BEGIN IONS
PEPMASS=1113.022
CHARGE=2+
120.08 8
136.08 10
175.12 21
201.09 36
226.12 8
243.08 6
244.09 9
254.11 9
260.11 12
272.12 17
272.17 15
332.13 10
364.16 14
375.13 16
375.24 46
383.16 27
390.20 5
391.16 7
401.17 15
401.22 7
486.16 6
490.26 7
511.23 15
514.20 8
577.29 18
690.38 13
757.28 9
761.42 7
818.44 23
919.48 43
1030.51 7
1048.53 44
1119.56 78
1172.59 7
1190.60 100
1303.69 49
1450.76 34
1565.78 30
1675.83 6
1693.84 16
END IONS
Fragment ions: 120.08 immonium F | 175.12 y1 | 201.09 b2 | 244.09 QD internal | 254.11 b3-H2O | 260.11 MQ internal | 272.12 b3 | 332.13 AEM internal | 375.13 MQD internal | 375.24 y3 | 383.16 b4-H2O | 391.16 QDF internal | 401.17 b4 | 490.26 y4 | 514.20 b5-H2O | 577.29 y5 | 690.38 y6 | 757.28 b7-H2O | 761.42 y7 | 818.44 y8 | 919.48 y9 | 1030.51 y10-H2O | 1048.53 y10 | 1119.56 y11 | 1172.59 y12-H2O | 1190.60 y12 | 1303.69 y13 | 1450.76 y14 | 1565.78 y15 | 1675.83 y16-H2O | 1693.84 y16
Match: EAAEMQDFLAAETGALSDSLR, probability 0.99
Modified residues: none
Calculated mass: 2224.0318 Da
Share of listed intensity explained: 89%
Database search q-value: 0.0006
Neutral mass: 2224.029 Da

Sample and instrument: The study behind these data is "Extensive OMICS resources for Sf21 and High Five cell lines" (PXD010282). The study's record names Spodoptera frugiperda and Trichoplusia ni. Experimental condition: strain: Sf21; material: cells; extract: tryptic peptides, high pH reversed-phase prefractionated; method: MaxQuant Andromeda peak list, HCD FTMS. Protease: trypsin. Fragment peaks have been charge-reduced to 1+ wherever their charge could be determined.